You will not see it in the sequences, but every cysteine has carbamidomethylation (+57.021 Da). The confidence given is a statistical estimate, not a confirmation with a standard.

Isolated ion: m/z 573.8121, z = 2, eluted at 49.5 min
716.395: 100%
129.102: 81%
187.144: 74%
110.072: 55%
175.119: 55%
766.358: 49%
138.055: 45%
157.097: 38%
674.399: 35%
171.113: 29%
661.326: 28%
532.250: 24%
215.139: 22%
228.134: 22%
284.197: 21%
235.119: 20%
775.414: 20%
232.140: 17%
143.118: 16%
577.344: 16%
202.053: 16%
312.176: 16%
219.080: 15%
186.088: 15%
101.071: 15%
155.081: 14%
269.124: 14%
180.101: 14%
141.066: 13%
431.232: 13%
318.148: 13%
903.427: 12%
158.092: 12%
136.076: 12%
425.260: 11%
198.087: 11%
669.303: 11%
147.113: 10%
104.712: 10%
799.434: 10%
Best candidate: IGIM[+15.9949]PGHIHR, probability 99%
Mods: oxidation on M4
Chemical formula: C50H83N17O12S
Mass error: -2.7 ppm
Backbone bonds with an ion: 6 of 9
Assignments:
imm. H 110.072
a2 143.118
y1-NH3 158.092
b2 171.113
y1 175.119
b3 284.197
y2 312.176
int(GIM[+15.9949]) 318.148
y3 425.260
b4 431.232
y6 716.395
y7-CH4SO 799.434
Probably mixed in: GVAM[+15.9949]NPIDHPHGGGEGR, 3+, precursor 572.93. Ions: b2 157.097, b3 228.134, y2 232.140, y6 532.250, y7 669.303, y8 766.358

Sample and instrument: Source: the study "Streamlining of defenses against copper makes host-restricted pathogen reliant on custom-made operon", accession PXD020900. Sample origin: Bordetella bronchiseptica. The sample: material: cells; medium: Stainer-Scholte medium. Peptides were generated by digestion with trypsin. Data acquired on Q Exactive.